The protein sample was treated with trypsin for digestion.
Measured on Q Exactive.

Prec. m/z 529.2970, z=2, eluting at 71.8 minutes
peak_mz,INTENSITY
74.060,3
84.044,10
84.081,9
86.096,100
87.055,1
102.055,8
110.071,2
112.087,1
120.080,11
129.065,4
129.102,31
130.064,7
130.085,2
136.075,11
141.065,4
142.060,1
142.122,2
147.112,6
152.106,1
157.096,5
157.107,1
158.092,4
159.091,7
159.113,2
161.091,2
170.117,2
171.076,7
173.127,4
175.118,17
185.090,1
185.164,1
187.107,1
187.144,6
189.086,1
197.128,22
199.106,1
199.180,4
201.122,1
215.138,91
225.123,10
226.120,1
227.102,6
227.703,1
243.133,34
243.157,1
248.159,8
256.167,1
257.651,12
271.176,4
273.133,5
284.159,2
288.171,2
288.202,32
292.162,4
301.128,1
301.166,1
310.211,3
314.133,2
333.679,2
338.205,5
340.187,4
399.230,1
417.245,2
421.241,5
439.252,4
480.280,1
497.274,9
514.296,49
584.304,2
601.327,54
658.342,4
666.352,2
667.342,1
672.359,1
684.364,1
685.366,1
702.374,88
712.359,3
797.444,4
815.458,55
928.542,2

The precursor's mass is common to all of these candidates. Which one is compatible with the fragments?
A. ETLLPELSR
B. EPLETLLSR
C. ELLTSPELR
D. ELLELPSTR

Answer C: ELLTSPELR. Matched b and y ions per candidate: 4 for A, 4 for B, 11 for C and 5 for D.

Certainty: very high
Ions assigned:
  74.060 imm. T
  84.044 imm. E-H2O
  86.096 imm. L/I
  102.055 a1
  112.087 imm. R-NH3
  157.096 int SP-CO
  157.107 y1-H2O
  158.092 y1-NH3
  161.091 int TS-CO
  171.076 int TS-H2O
  175.118 y1
  185.090 int SP
  189.086 int TS
  199.106 int PE-CO
  215.138 a2
  225.123 b2-H2O
  227.102 int PE
  243.133 b2
  257.651 y4²⁺
  271.176 y2-NH3
  288.202 y2
  292.162 y5-H2O²⁺
  301.166 y5²⁺
  314.133 int SPE
  338.205 b3-H2O
  340.187 int PEL
  399.230 y3-H2O
  417.245 y3
  439.252 b4-H2O
  497.274 y4-NH3
  514.296 y4
  584.304 y5-NH3
  601.327 y5
  684.364 y6-H2O
  702.374 y6
  797.444 y7-H2O
  815.458 y7
  928.542 y8